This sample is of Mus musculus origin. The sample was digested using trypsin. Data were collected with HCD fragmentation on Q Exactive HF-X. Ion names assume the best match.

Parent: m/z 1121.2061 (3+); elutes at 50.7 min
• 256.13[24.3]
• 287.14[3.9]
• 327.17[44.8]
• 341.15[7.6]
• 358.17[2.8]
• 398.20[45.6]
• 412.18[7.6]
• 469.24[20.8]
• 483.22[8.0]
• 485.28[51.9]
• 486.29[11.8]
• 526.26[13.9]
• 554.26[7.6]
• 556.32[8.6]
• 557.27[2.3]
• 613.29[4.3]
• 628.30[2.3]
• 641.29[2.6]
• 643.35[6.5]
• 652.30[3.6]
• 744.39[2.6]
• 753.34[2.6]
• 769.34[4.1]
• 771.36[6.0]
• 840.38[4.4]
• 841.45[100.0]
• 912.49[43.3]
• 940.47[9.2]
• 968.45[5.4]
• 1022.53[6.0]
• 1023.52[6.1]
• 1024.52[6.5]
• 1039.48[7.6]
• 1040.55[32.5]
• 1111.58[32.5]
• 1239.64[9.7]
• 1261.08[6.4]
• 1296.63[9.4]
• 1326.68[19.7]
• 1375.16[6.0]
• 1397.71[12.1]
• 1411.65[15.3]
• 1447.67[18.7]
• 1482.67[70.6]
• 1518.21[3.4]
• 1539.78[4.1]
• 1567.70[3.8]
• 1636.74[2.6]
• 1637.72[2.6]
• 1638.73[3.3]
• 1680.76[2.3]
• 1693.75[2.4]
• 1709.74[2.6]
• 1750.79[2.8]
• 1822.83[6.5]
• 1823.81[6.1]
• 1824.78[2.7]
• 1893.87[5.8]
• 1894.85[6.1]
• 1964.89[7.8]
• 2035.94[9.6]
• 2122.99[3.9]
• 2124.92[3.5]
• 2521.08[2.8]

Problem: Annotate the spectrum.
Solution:
485.28 y5
556.32 y6
643.35 y7
841.45 y9
912.49 y10
1040.55 y11
1111.58 y12
1239.64 y13
1326.68 y14
1397.71 y15
1539.78 y17
940.47 y21++
1375.16 y29++
256.13 b3
327.17 b4
398.20 b5
469.24 b6
526.26 b7
613.29 b8
771.36 b10
1024.52 b12
1411.65 b15
1636.74 b18
1822.83 b20
1893.87 b21
1964.89 b22
2035.94 b23
1261.08 b28++
1022.53 y11-H2O
1023.52 y11-NH3
652.30 b9-H2O
753.34 b10-H2O
287.14 internal ASQ
341.15 internal PGGE
358.17 internal AASQ
412.18 internal PGGEA
483.22 internal PGGEAA
641.29 internal PREEE

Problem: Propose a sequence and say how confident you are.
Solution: (ac)-AAAAAAGSGTPREEEAPGGEAAASQAQAPTSAPGGVR (prob. 0.99)

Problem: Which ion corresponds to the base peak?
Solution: The ion y9 accounts for m/z 841.45: the last 9 residues (PTSAPGGVR), charge 1+.

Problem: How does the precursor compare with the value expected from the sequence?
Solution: m/z (calc) = 1121.2050; error = +1.0 ppm.

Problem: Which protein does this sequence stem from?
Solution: DNA polymerase epsilon subunit 4 (Pole4, Q9CQ36), residues 2 to 38.

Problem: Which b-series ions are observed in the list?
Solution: b3, b4, b5, b6, b7, b8, b10, b12, b15, b18, b20, b21, b22, b23 and b28.